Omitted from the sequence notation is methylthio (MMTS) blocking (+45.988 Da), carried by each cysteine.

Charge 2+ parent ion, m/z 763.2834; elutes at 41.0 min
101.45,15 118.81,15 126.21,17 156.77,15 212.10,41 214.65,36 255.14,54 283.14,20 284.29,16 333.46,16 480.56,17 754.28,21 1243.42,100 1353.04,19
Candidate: GPGAPCQDVDECSR 0.60
Observed mass: 1524.552 Da
Peaks accounted for: y6 = 754.28, y10 = 1243.42, b3 = 212.10, b4 = 283.14, a4 = 255.14

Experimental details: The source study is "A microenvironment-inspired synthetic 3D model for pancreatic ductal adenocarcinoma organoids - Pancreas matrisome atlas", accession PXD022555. The sample was taken from Mus musculus. Atlas of the normal mouse pancreas matrisome, built to inform a synthetic 3D matrix for pancreatic ductal adenocarcinoma organoids. Extracellular matrix proteins from normal pancreata of 10 C57BL/6 mice were profiled by label-free LC-MS/MS. ECM proteins solubilised in urea/SDS, reduced (TCEP), alkylated (MMTS), deglycosylated (PNGaseF), S-Trap trypsin digestion, C18 desalting; nano-LC C18 70 min gradient, Q Exactive HF-X data-dependent MS2, label-free quantification, repeated injections. The sample: strain: C57BL/6; material: pancreas; health: normal; extract: extracellular matrix proteins. Digestion was done with trypsin. Instrument = Q Exactive HF-X.